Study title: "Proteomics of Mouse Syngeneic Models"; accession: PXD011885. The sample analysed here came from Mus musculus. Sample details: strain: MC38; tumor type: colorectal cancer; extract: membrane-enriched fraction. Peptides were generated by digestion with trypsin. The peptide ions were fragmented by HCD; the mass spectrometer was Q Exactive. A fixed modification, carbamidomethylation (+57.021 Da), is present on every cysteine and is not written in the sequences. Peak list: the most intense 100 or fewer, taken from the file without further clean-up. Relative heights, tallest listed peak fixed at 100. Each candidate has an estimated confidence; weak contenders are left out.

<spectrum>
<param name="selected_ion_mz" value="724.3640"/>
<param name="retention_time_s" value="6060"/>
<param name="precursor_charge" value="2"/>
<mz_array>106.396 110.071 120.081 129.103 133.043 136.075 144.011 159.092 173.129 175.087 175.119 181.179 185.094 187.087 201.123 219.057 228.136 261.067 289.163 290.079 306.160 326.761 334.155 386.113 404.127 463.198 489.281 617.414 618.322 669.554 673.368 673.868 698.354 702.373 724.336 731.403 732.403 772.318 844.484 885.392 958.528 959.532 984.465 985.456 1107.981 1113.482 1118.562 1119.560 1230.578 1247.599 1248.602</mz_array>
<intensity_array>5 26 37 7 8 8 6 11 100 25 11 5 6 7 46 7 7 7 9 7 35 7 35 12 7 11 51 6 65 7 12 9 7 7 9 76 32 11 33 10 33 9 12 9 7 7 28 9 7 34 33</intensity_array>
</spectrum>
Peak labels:
y1+ 175.12
y2+ 289.16
y4+ 489.28
y5+ 618.32
y6+ 731.40
y7+ 844.48
y8+ 958.53
y9+ 1118.56
y10+ 1247.60
b2+ 201.12
y10-NH3+ 1230.58
a2+ 173.13
int. NL 228.14
int. EC 290.08
immonium C(cam) 133.04
y6+ M+1 732.40
y8+ M+1 959.53
y9+ M+1 1119.56
y10+ M+1 1248.60
Peptide: SIECNLLESLNR
Probability: 0.85
Runners-up: SIECNLLESINR, 0.10
Mods: only the fixed ones; Calculated monoisotopic mass: 1446.7137 Da; Error: -0.2 ppm; Cleavages seen: 9 of 11; Measured neutral mass: 1446.713 Da; Stretches of unproven order: S1-I2, S9-L10